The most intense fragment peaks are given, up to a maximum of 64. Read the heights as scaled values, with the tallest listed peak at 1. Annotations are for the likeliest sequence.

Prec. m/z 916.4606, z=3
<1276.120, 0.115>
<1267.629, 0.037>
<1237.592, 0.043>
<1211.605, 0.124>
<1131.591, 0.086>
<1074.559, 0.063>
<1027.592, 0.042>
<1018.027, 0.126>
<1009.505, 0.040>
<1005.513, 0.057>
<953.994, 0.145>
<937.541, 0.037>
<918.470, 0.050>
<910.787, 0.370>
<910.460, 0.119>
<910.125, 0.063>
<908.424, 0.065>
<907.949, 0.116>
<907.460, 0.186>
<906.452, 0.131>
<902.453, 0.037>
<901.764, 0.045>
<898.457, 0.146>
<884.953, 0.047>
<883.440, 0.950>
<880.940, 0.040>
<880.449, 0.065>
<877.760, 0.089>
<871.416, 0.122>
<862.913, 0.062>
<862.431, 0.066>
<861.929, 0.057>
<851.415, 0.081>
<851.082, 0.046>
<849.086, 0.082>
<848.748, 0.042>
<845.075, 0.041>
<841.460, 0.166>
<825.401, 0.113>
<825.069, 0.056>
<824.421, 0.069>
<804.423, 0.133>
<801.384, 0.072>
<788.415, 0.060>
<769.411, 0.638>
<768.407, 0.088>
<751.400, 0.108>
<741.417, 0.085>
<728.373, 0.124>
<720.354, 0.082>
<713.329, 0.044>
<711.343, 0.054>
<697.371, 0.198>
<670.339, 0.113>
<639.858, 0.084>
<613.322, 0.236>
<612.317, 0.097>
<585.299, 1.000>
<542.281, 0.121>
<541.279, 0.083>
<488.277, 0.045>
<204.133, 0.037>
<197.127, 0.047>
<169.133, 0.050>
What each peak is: 204.133 (y2 +GK), 488.277 (y6), 639.858 (y12^2), 697.371 (y13^2 +D), 804.423 (y15^2 +VD), 861.929 (y16^2 +D), 918.470 (y17^2 +L), 953.994 (y18^2 +A), 1018.027 (y19^2 +Q), 1074.559 (y20^2 +L), 1131.591 (y21^2 +N), 1211.605 (y22^2 +C(+57.02)), 1276.120 (y23^2 +E), 851.082 (y23^3), 883.440 (y24^3 +P), 197.127 (b2 +VP), 713.329 (b6), 1009.505 (y19-17^2), 1267.629 (y23-17^2), 169.133 (a2), 910.460 (precursor-18^3), 910.787 (precursor-17^3), 851.415 (y23^3 isotope), 862.431 (y16^2 isotope)
Peptide candidates:
1. VPEC(+57.02)NLQALDVDDRTPLHWAAAAGK [99%]
Chemical formula: C119H187N35O38S
Theoretical neutral mass: 2746.3497 Da
Backbone bonds with an ion: 14 of 24
Measured neutral mass: 2746.360 Da

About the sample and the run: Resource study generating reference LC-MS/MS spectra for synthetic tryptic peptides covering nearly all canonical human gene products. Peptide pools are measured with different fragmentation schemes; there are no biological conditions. Experimental condition: run type: standard. Fragmentation technique: HCD. The sample consists of synthetic peptides.